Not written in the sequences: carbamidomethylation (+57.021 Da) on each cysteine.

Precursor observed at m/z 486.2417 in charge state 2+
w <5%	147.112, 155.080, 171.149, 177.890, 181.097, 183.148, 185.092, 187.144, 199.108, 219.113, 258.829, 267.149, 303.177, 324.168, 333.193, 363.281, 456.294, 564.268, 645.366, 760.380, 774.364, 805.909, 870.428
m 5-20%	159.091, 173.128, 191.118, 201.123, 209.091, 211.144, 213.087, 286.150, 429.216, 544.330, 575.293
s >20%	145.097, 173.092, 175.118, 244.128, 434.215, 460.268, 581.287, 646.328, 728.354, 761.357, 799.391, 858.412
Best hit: TAAFFMQR (confidence 99%)
Calculated mass: 970.4695 Da | Error: -0.6 ppm | Intensity explained: 62% | Bond coverage: 7 of 7 | From protein: Serum response factor-binding protein 1 (CELE_F18C12.3, G5EFM7) | Protein's organism: Caenorhabditis elegans
Fragment assignments: 145.10 (a2); 155.08 (b2-H2O); 173.09 (b2); 175.12 (y1); 191.12 (internal AF-CO); 219.11 (internal AF); 244.13 (b3); 286.15 (y2-NH3); 303.18 (y2); 434.22 (y3); 581.29 (y4); 728.35 (y5); 799.39 (y6); 870.43 (y7)

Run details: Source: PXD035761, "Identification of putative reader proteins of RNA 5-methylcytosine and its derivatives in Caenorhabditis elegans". Organism of origin: Caenorhabditis elegans. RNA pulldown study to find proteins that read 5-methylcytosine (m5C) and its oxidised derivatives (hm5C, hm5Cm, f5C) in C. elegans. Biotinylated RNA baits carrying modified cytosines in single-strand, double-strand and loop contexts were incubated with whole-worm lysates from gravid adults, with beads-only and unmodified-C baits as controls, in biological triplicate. The sample: material: whole worm lysate, RNA bait pulldown; time: gravid adult; medium: NGM plates with E. coli HB101. Digestion: trypsin. MS instrument: Q Exactive. Fragments with a clear isotope pattern were recalculated as singly charged ions.